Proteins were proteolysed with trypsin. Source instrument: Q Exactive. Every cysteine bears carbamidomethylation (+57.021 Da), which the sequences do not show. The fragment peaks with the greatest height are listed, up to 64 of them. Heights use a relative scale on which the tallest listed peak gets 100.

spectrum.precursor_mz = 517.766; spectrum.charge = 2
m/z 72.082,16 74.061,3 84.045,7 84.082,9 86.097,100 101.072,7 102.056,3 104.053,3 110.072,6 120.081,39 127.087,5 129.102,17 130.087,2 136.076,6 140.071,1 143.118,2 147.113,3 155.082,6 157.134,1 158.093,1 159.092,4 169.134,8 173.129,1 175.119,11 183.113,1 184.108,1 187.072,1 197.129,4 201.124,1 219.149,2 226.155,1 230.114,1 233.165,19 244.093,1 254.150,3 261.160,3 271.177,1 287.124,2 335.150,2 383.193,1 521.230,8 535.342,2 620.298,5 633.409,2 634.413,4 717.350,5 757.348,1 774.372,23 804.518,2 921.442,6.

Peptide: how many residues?
The peptide has 8 residues.

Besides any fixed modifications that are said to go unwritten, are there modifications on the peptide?
No.

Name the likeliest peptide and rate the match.
IFGPVWCR
Confidence in the match: confident

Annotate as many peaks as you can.
72.082 = imm V; 86.097 = imm L/I; 120.081 = imm F; 127.087 = int(GP-CO); 155.082 = int(GP); 158.093 = y1-NH3; 159.092 = imm W; 169.134 = int(PV-CO); 175.119 = y1; 197.129 = int(PV); 233.165 = a2; 254.150 = int(GPV); 261.160 = b2; 335.150 = y2; 521.230 = y3; 620.298 = y4; 717.350 = y5; 757.348 = y6-NH3; 774.372 = y6; 921.442 = y7

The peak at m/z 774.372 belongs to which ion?
m/z 774.372: y6, the last 6 residues (GPVWCR), charge 1+.